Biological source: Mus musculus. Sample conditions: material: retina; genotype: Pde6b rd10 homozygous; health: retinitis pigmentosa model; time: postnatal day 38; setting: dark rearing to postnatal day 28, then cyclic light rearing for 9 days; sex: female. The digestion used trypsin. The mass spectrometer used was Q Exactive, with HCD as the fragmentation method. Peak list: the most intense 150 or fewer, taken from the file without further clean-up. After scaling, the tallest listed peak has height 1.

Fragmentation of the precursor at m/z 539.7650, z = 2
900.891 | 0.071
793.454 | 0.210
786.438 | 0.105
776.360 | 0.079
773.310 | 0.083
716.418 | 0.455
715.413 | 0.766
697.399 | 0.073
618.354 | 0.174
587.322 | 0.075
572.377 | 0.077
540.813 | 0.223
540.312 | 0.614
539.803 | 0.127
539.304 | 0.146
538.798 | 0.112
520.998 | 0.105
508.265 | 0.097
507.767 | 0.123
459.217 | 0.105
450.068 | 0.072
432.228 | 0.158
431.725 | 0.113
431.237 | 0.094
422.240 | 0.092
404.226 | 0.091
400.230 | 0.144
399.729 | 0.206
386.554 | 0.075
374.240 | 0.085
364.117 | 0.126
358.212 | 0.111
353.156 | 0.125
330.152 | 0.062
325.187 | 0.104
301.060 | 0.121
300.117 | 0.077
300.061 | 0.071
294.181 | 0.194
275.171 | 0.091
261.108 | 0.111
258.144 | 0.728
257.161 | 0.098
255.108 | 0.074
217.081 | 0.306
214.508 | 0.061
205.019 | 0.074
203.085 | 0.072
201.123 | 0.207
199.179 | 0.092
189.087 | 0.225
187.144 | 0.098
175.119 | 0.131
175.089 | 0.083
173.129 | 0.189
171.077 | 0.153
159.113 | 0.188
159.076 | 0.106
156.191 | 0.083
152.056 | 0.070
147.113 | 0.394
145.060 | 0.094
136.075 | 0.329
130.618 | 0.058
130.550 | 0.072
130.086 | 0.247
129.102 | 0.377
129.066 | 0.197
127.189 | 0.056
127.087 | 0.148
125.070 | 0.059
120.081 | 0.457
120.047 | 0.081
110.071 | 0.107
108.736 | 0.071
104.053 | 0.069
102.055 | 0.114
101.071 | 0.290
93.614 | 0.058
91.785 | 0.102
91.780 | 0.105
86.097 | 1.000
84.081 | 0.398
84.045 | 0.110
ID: SEM[+15.9949]PPVQFK (confidence 99%)
Modifications: oxidation on M3
Elemental formula: C48H75N11O15S
Mass error: -1.0 ppm
Explained intensity: 41%
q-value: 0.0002
Observed mass: 1077.515 Da
Fragment assignments: 84.05 [imm(E-H2O)]; 84.08 [imm(K-NH3)]; 101.07 [imm(Q)]; 102.06 [imm(E)]; 104.05 [imm(M)]; 120.08 [imm(F)]; 129.10 [y1-H2O]; 130.09 [y1-NH3]; 147.11 [y1]; 189.09 [a2]; 217.08 [b2]; 294.18 [y2]; 300.12 [b3-CH4SO]; 325.19 [internal PVQ]; 358.21 [y6^2]; 364.12 [b3]; 399.73 [y7-CH4SO^2]; 400.23 [y7-CH4SO^2 M+1]; 404.23 [y3-H2O]; 422.24 [y3]; 431.73 [y7^2]; 507.77 [precursor-CH4SO^2]; 508.27 [precursor-CH4SO^2 M+1]; 618.35 [y5]; 715.41 [y6]; 716.42 [y6 M+1]